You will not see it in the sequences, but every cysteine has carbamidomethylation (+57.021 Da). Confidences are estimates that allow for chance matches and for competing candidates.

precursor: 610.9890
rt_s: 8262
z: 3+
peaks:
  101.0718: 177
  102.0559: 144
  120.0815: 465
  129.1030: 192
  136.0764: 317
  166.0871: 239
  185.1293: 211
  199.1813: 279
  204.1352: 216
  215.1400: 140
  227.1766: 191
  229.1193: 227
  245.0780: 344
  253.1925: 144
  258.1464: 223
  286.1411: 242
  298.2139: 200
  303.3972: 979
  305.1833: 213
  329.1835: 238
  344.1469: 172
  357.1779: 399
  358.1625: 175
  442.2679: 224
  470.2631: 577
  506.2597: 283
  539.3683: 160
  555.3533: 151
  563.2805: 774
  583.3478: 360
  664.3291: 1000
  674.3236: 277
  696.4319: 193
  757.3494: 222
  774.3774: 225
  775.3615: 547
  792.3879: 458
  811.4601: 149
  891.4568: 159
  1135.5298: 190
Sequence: N(deam)GIALLIDEVQTGGGSTGK (95%)
Modifications: deamidation on N1
Formula: C77H131N21O30
Calculated mass: 1829.9371 Da
Precursor error: +4.4 ppm
Intensity explained: 76%
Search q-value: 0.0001
Explained peaks:
ion	m/z
immonium Q	101.0718
immonium E	102.0559
y1-H2O	129.1030
int. IA	185.1293
int. LL-CO	199.1813
y2	204.1352
int. LL	227.1766
int. ID	229.1193
int. DE	245.0780
a3	258.1464
b3	286.1411
int. IAL	298.2139
y3	305.1833
a4	329.1835
int. DEV	344.1469
b4	357.1779
int. IDE	358.1625
a5	442.2679
b5	470.2631
y6	506.2597
a6	555.3533
y7	563.2805
b6	583.3478
y8	664.3291
b7	696.4319
y9-H2O	774.3774
y9-NH3	775.3615
y9	792.3879
b8	811.4601
y10	891.4568
y12	1135.5298

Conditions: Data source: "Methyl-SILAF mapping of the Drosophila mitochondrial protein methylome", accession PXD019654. Sample: Drosophila melanogaster. The sample was digested using trypsin. Fragment ions were generated by HCD.